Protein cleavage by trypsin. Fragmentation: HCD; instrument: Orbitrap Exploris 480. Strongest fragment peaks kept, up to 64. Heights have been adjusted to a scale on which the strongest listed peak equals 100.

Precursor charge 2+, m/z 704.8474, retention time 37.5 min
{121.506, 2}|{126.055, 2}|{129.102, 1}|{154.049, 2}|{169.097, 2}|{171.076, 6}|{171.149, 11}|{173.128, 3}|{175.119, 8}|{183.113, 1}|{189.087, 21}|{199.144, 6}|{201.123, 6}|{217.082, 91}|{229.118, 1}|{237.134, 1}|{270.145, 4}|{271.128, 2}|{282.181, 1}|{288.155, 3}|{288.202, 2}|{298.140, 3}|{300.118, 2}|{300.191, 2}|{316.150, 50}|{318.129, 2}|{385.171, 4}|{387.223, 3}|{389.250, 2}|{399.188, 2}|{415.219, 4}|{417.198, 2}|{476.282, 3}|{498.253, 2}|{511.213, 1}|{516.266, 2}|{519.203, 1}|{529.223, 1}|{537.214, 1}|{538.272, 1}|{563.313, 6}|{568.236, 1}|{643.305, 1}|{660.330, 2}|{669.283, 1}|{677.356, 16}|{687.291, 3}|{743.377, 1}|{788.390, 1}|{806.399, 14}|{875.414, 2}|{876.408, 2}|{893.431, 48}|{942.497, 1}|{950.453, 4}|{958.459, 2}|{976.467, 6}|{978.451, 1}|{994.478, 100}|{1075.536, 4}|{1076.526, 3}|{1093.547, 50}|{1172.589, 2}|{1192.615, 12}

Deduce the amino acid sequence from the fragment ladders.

The precursor sits at m/z 704.8474 with charge 2+, so the neutral mass is 1407.680 Da.

y ladder, read from the C-terminal end, beginning with water plus a proton (19.018):
y1 175.119: +156.101 = R
y2 288.202: +113.083 = L/I
y3 389.250: +101.048 = T
y4 476.282: +87.032 = S
y5 563.313: +87.031 = S
y6 677.356: +114.043 = N
y7 806.399: +129.043 = E
y8 893.431: +87.032 = S
y9 994.478: +101.047 = T
y10 1093.547: +99.069 = V
y11 1192.615: +99.068 = V
Step from the final y ion to the whole peptide (MH+): 216.07 = a gap that may be D + T, or E + S (this step gives no order)

In the b series, reading runs from the N-terminus and begins at a proton (1.007):
b2 217.082: +216.075 = a gap that may be D + T, or E + S (this step gives no order)
b3 316.150: +99.068 = V
b4 415.219: +99.069 = V
b5 516.266: +101.047 = T

So far the sequence reads [216.075 Da]VVTSENSSTLR, with masses in place of the unread parts. L is written for L/I.

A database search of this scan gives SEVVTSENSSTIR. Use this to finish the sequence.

216.075 = SE (calculated 216.075)
Its calculated mass is 1407.684 Da, and the precursor gives 1407.680.

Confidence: 0.99
Explained peaks: 171.149 int VV-CO, 173.128 int VT-CO, 175.119 y1, 183.113 int VT-H2O, 189.087 a2, 199.144 int VV, 201.123 int VT, 217.082 b2, 229.118 int EV, 282.181 int VVT-H2O, 288.155 a3, 288.202 y2, 298.140 b3-H2O, 300.118 int TSE-H2O, 300.191 int VVT, 316.150 b3, 318.129 int TSE, 387.223 a4, 389.250 y3, 415.219 b4, 417.198 int VTSE, 476.282 y4, 498.253 b5-H2O, 516.266 b5, 538.272 y10-H2O^2, 563.313 y5, 660.330 y6-NH3, 677.356 y6, 788.390 y7-H2O, 806.399 y7, 875.414 y8-H2O, 876.408 y8-NH3, 893.431 y8, 976.467 y9-H2O, 994.478 y9, 1075.536 y10-H2O, 1076.526 y10-NH3, 1093.547 y10, 1192.615 y11